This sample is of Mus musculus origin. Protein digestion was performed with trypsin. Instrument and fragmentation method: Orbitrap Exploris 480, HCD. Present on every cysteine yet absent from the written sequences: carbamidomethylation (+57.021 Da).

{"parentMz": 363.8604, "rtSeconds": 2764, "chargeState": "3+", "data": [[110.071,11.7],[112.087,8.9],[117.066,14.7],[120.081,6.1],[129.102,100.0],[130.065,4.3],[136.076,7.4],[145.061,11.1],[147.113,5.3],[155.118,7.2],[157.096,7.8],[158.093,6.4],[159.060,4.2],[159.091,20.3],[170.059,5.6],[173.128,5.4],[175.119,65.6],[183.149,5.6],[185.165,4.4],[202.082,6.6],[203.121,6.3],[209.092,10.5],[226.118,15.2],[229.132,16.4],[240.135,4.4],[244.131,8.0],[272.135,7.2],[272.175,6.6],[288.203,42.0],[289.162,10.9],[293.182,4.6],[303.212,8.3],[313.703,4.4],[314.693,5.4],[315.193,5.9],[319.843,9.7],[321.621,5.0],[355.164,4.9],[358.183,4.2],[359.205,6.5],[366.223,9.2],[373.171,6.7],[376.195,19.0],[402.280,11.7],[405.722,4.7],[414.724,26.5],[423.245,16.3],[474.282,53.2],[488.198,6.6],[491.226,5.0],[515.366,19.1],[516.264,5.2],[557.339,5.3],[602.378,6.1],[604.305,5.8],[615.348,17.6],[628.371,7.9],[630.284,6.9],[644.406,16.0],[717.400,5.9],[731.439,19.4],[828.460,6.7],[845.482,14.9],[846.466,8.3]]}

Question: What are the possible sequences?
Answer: DKEDKWIR (confident, 98%)

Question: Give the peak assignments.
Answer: y1 (175.119) | y2 (288.203) | y3 (474.282) | y4 (602.378) | y5 (717.400) | y5^2 (359.205) | b2 (244.131) | b3 (373.171) | b4 (488.198) | y1-NH3 (158.093) | y3-NH3^2 (229.132) | y4-NH3^2 (293.182) | y6-H2O^2 (414.724) | b2-H2O (226.118) | b3-H2O (355.164) | precursor-NH3^3 (358.183) | imm R-NH3 (112.087) | imm W (159.091)
Another precursor seems to contribute: SGVNSELVKR (3+), giving b2 (145.061) | y2 (303.212) | y3 (402.280) | y4 (515.366) | y5 (644.406) | y6 (731.439) | y7 (845.482)